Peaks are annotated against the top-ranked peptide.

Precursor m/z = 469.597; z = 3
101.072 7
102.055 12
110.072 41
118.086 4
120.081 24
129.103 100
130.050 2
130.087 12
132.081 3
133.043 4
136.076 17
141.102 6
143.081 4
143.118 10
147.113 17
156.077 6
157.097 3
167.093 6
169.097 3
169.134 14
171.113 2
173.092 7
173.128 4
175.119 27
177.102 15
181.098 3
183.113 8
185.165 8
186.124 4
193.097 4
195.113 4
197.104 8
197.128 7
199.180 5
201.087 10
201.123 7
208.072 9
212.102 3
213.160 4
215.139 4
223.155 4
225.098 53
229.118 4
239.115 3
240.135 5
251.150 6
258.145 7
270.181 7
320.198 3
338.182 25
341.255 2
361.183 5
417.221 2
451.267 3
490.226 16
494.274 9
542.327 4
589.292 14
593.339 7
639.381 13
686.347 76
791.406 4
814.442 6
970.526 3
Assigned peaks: 175.119 = y(1), 361.183 = y(3), 181.098 = y(3)^2, 490.226 = y(4), 589.292 = y(5), 686.347 = y(6), 814.442 = y(7), 970.526 = y(9), 225.098 = b(2), 338.182 = b(3), 494.274 = b(5), 593.339 = b(6), 197.104 = a(2), 129.103 = internal-VG-CO, 157.097 = internal-VG, 169.134 = internal-PV-CO, 173.092 = internal-EA-CO, 185.165 = internal-LV-CO, 197.128 = internal-PV, 201.087 = internal-EA, 201.123 = internal-VE-CO, 213.160 = internal-LV, 223.155 = internal-HL-CO, 229.118 = internal-VE, 251.150 = internal-HL, 270.181 = internal-LVG, 102.055 = imm(E), 110.072 = imm(H)
Top hit: SHLVGVKPVEADR
Certainty: 99%
PTMs: none; Elemental formula: C61H103N19O19; Calculated monoisotopic mass: 1405.7678 Da; Intensity explained: 68%; Bond coverage: 10 of 12; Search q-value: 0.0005; From protein: Protein transport protein Sec16A (Sec16a, E9QAT4); Taxon: Mus musculus; Precursor neutral mass: 1405.769 Da; Residues whose order the peaks leave open: S1-H2, A11-D12

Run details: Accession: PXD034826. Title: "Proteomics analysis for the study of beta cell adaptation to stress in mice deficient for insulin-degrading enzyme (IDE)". Sample from Mus musculus. Recorded for this sample: strain: NOD; material: pancreatic islets. The digesting enzyme was trypsin. Which instrument? timsTOF. These are deconvoluted peaks, so an ion of higher charge, the precursor included, can appear at its 1+ m/z.